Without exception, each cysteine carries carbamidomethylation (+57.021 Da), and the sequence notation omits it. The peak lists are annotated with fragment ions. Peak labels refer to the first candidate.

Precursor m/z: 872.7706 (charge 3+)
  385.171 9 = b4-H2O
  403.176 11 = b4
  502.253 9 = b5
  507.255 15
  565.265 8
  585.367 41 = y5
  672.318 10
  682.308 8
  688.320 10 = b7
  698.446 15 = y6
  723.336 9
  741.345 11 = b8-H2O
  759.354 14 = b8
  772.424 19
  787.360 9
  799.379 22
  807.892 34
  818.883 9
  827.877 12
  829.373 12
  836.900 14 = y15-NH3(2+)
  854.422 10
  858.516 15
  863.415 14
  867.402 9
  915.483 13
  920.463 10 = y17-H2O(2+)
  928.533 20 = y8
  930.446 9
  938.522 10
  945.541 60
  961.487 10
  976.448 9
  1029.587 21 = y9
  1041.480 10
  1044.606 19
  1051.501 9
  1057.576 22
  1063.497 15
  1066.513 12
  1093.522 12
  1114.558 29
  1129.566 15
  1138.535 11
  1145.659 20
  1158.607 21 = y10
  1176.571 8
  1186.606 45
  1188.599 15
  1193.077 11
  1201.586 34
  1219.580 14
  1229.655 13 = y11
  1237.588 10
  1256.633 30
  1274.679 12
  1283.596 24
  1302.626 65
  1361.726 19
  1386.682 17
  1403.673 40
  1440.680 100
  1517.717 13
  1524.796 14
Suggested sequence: ATTEVGEAPATTT[+27.9949]EAETTELPEIVK, long shot; or ATTEVGEAPATTTEAET[+27.9949]TELPEIVK, long shot; or ATTEVGEAPAT[+27.9949]TTEAETTELPEIVK, long shot; or ATTEVGEAPATT[+27.9949]TEAETTELPEIVK, long shot
Measured neutral mass: 2615.290 Da

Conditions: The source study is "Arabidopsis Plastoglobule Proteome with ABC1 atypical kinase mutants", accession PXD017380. Sample origin: Arabidopsis thaliana. The sample: strain: Col-0; time: 2.5 weeks growth; medium: soil, 16 hour photoperiod. The protein sample was treated with trypsin for digestion. Measurements were performed with Q Exactive as the instrument.